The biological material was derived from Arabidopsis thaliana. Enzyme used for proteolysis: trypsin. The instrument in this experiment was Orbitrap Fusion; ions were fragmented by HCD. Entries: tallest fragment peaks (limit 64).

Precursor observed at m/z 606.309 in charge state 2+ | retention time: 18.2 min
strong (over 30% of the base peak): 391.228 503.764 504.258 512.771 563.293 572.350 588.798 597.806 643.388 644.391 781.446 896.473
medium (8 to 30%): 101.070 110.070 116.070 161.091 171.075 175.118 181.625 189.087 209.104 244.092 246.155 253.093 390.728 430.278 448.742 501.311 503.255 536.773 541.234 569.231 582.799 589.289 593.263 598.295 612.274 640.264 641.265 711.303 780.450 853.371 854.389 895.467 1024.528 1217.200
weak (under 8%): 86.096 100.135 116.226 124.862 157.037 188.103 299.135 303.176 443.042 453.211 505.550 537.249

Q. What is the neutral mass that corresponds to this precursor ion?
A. 1210.603 Da, i.e. (m/z − 1.00728) × 2.

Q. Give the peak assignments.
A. 86.096 imm. L/I | 101.070 imm. Q | 110.070 imm. H | 161.091 a2 | 171.075 b2-H2O | 175.118 y1 | 189.087 b2 | 209.104 internal-HA | 244.092 internal-QD | 246.155 y2 | 253.093 internal-DH | 299.135 b3-H2O | 390.728 y8^2 | 430.278 y4 | 501.311 y5 | 503.255 y10-H2O^2 | 503.764 y10-NH3^2 | 541.234 a5 | 569.231 b5 | 572.350 y6 | 597.806 parent-NH3^2 | 612.274 a6 | 640.264 b6 | 643.388 y7 | 711.303 b7 | 780.450 y8 | 853.371 b9 | 895.467 y9

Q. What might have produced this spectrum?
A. STQDHAAAAIAR (secure, 99%)